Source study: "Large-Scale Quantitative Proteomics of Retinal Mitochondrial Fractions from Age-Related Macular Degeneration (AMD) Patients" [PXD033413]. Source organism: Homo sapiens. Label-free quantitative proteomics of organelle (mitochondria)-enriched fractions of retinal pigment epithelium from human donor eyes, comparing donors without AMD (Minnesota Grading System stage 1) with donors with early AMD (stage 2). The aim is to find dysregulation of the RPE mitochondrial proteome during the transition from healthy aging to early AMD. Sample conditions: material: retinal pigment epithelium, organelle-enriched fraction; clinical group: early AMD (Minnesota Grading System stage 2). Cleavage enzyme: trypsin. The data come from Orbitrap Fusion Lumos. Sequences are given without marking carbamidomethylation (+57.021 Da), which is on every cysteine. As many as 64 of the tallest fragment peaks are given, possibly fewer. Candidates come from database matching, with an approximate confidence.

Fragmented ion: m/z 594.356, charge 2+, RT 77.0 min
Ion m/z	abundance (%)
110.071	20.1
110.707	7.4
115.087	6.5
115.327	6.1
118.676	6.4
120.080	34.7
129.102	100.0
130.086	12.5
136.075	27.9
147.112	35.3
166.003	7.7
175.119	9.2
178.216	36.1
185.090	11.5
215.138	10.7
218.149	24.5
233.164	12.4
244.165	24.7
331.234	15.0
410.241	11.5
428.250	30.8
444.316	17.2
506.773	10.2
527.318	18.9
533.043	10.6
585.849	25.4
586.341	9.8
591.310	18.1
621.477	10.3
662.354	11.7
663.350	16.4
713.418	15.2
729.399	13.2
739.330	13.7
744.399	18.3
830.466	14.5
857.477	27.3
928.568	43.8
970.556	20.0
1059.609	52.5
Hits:
* KMEELLLLAK | 99%
Calculated mass: 1186.6995 Da
Matched intensity: 45%
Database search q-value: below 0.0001
Protein: Transmembrane protein 62 (TMEM62, Q0P6H9)
Residues: 208-217
Taxon: Homo sapiens
Observed mass: 1186.697 Da
Residues whose order the peaks leave open: E3-L6
Peaks accounted for:
m/z 129.102: y1-H2O
m/z 1059.609: y9
m/z 928.568: y8
m/z 147.112: y1
m/z 857.477: b7
m/z 218.149: y2
m/z 970.556: b8
m/z 744.399: b6
m/z 444.316: y4
m/z 331.234: y3
m/z 130.086: y1-NH3